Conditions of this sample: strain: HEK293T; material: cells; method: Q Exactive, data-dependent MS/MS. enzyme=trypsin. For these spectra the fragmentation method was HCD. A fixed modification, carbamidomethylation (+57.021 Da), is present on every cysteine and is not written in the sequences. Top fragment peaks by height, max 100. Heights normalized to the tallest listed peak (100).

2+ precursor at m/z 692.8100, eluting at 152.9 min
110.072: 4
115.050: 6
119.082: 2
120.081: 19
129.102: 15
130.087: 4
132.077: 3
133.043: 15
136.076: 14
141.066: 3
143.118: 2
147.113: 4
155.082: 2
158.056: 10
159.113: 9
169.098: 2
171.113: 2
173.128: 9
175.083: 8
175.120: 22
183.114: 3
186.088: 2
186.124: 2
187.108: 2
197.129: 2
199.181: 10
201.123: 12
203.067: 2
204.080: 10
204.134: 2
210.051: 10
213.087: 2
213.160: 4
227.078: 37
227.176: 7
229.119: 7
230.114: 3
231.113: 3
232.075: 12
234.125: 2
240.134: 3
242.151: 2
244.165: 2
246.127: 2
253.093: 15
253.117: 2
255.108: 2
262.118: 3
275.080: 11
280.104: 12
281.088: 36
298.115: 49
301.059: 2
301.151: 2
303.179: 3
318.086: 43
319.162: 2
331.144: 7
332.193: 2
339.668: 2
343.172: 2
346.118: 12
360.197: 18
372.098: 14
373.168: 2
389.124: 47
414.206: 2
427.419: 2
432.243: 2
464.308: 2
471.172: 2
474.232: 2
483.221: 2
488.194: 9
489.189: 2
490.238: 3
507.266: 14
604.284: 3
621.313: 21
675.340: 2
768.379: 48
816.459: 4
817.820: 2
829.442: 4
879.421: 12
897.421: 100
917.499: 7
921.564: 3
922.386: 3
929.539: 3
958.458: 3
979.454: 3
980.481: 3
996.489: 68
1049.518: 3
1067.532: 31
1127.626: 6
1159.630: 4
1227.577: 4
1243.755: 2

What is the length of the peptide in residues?
The peptide has 11 residues.

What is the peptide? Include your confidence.
[+43.0058]-NCAVEFNFGQR - 0.99

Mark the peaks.
120.081,Imm-F
133.043,Imm-C(cam)
143.118,internal AV-CO
158.056,b1
171.113,internal AV
175.120,y1
186.088,internal GQ
201.123,internal VE-CO
204.080,internal CA-CO
229.119,internal VE
232.075,internal CA
234.125,internal FN-CO
262.118,internal FN
301.059,b2-NH3
303.179,y2
318.086,b2
331.144,internal CAV
343.172,y3-NH3
360.197,y3
372.098,b3-NH3
389.124,b3
471.172,b4-NH3
488.194,b4
490.238,y4-NH3
507.266,y4
604.284,y5-NH3
621.313,y5
768.379,y6
879.421,y7-H2O
897.421,y7
979.454,y8-NH3
996.489,y8
1049.518,y9-H2O
1067.532,y9
1227.577,y10

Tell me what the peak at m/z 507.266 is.
Peak at m/z 507.266, assigned y4: the last 4 residues (FGQR), charge 1+.

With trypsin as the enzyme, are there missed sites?
None.

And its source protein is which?
Heterogeneous nuclear ribonucleoprotein U-like protein 1 (HNRNPUL1, Q9BUJ2), residues 376 to 386.

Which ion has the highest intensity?
m/z 897.421 is due to y7, that is, the last 7 residues (EFNFGQR), charge 1+.